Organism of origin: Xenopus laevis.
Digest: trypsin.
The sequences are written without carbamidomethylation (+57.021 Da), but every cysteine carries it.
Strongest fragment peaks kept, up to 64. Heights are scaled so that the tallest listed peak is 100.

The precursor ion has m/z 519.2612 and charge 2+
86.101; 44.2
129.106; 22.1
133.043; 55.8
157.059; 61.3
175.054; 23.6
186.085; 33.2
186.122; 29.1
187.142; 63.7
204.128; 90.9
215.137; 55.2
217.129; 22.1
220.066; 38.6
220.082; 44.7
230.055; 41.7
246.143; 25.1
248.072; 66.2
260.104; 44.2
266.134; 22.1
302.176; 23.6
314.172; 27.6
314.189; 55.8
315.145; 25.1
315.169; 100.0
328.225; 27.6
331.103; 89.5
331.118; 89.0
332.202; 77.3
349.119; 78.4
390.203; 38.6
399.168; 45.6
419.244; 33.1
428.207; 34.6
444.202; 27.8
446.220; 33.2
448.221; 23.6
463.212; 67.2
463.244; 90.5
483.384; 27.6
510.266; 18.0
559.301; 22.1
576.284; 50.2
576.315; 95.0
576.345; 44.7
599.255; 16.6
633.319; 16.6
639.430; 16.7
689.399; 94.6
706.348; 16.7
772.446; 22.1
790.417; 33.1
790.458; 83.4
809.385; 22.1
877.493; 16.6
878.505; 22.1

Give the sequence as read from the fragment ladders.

Precursor neutral mass is 1036.508 Da (m/z 519.2612, charge state 2+).

y series, C-terminal end first, starting from the mass of water plus a proton (19.018):
y2 204.128: +185.110 = possibly G + K (order not shown)
y3 332.202: +128.074 = Q
y4 463.244: +131.042 = M
y5 576.315: +113.071 = L/I
y6 689.399: +113.084 = L/I
y7 790.458: +101.059 = T
y8 877.493: +87.035 = S
From the final y ion to the whole peptide (MH+): 160.02 = C(+57.02)

Reading from the N-terminal end, the b series starts at a proton (1.007):
b2 248.072: +247.065 = possibly C(+57.02) + S (order not shown)
b3 349.119: +101.047 = T

Putting the steps together: CSTLLMQ<gap 185.110>. This is not a full sequence. Read L as L or I.

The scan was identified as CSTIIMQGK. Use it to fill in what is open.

185.110: GK, 185.116 by calculation
Calculated mass 1036.505 Da; observed 1036.508 Da.

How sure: 0.99
Fragment ions: 204.128 y2; 332.202 y3; 463.244 y4; 576.315 y5; 689.399 y6; 790.458 y7; 877.493 y8; 248.072 b2; 349.119 b3; 706.348 b6; 129.106 y1-18; 186.122 y2-18; 314.189 y3-18; 315.169 y3-17; 446.220 y4-17; 559.301 y5-17; 772.446 y7-18; 230.055 b2-18; 331.103 b3-18; 444.202 b4-18; 133.043 a1; 220.082 a2; 510.266 precursor-18^2+; 187.142 internal-TI-28; 215.137 internal-TI; 302.176 internal-STI; 328.225 internal-TII